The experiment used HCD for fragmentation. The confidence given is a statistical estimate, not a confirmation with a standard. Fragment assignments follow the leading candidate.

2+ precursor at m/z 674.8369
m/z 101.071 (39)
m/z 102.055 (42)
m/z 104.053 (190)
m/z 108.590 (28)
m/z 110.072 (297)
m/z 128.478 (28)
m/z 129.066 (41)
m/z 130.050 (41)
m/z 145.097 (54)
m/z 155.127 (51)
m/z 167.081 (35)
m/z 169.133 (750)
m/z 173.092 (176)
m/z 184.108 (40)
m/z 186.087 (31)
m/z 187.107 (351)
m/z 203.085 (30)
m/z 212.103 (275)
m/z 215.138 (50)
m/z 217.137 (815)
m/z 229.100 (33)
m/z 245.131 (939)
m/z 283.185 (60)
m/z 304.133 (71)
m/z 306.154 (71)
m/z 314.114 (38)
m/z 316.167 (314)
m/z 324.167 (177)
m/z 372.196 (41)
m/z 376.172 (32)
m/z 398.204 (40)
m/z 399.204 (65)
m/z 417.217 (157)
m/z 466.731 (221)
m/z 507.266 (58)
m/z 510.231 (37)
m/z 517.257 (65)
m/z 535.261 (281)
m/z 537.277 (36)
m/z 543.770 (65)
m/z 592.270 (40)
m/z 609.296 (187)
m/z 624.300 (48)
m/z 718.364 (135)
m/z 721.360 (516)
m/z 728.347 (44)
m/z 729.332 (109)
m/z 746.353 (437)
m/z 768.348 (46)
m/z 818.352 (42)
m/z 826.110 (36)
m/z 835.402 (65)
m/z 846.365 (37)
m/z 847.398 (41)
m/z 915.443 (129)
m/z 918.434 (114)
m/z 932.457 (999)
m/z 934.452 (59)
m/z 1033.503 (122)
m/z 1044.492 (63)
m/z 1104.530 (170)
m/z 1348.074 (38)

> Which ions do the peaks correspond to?
104.05 -> Imm-M, 110.07 -> Imm-H, 145.10 -> internal AT-CO, 173.09 -> internal AT, 184.11 -> internal PN-CO, 187.11 -> y2, 203.09 -> internal MA, 212.10 -> internal PN, 217.14 -> a2, 245.13 -> b2, 304.13 -> internal MAT, 306.15 -> y3-H2O, 316.17 -> b3, 324.17 -> y3, 398.20 -> internal PSNV, 399.20 -> b4-H2O, 417.22 -> b4, 466.73 -> y9^2+, 510.23 -> internal PNPSN, 517.26 -> y10^2+, 535.26 -> internal PSNVH, 537.28 -> y5, 543.77 -> y11-H2O^2+, 609.30 -> internal PNPSNV, 721.36 -> y7, 835.40 -> y8, 932.46 -> y9, 1033.50 -> y10, 1104.53 -> y11

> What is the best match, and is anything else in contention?
LMATPNPSNVHPA (near certain)

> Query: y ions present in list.
y2, y3, y5, y7, y8, y9, y10 and y11.

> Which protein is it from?
RNA-binding protein with multiple splicing 2 (RBPMS2, Q6ZRY4), residues 117 to 129.